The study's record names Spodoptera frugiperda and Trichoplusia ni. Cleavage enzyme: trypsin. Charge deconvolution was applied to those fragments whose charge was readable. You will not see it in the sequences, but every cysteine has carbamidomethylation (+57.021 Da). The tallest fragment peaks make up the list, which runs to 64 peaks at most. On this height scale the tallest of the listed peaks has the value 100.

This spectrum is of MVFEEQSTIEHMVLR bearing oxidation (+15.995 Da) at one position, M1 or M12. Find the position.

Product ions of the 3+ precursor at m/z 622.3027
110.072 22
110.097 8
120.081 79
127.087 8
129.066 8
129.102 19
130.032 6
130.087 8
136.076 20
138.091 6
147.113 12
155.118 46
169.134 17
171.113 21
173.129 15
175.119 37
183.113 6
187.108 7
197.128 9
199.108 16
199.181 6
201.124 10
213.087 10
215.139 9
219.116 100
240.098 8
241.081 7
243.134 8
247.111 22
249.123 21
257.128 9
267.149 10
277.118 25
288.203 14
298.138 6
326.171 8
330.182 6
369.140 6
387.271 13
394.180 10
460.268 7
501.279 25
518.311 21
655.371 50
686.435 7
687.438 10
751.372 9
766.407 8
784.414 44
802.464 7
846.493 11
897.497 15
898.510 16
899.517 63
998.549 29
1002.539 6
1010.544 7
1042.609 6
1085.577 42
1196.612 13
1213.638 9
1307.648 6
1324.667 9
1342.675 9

The signal assigned to y_5 at 655.371, y_6 at 784.414 and y_9 at 1085.577 is compatible with M1 and not with M12. site: M1 | peptide: M(+15.99)VFEEQSTIEHMVLR.

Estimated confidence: 99%
Fragment ions: [(175.119, "y_1"), (288.203, "y_2"), (387.271, "y_3"), (518.311, "y_4"), (655.371, "y_5"), (784.414, "y_6"), (897.497, "y_7"), (998.549, "y_8"), (1085.577, "y_9"), (1213.638, "y_10"), (1342.675, "y_11"), (247.111, "b_2"), (394.180, "b_3"), (766.407, "y_6-18"), (1196.612, "y_10-17"), (1324.667, "y_11-18"), (183.113, "b_2-64"), (330.182, "b_3-64"), (219.116, "a_2"), (197.128, "int. TI-18"), (215.139, "int. TI"), (243.134, "int. IE"), (249.123, "int. FE-28"), (277.118, "int. FE"), (110.072, "H immonium"), (120.081, "F immonium")]